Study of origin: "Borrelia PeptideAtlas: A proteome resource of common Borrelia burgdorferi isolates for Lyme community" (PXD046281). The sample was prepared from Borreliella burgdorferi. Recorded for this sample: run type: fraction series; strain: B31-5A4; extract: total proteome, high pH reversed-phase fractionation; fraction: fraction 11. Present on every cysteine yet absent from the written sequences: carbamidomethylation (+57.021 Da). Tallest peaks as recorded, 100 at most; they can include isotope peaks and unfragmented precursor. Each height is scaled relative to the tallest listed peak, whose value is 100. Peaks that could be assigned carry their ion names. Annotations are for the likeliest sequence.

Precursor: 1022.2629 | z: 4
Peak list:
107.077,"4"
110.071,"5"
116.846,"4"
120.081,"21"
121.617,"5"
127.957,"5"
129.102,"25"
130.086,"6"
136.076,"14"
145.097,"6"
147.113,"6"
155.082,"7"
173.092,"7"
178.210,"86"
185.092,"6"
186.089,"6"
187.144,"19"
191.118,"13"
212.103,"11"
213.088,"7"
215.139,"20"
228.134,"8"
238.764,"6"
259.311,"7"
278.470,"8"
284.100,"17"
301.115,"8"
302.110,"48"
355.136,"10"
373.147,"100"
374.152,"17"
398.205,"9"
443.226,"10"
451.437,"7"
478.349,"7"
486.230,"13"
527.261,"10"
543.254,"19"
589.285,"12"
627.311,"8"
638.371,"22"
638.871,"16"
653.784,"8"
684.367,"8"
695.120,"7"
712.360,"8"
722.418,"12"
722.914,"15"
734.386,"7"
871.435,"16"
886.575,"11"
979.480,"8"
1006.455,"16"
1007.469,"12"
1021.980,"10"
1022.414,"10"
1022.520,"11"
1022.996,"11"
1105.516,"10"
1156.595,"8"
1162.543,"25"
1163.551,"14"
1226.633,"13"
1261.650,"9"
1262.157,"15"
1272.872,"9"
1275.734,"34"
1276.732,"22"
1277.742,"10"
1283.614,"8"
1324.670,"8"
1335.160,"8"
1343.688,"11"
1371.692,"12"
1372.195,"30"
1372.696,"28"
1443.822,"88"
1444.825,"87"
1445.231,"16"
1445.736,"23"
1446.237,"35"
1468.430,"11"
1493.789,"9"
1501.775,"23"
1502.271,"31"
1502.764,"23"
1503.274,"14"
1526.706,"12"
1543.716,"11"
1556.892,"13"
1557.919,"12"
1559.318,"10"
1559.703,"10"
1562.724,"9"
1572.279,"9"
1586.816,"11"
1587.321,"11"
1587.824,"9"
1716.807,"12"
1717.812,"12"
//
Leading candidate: no reliable match
Measured neutral mass: 4085.022 Da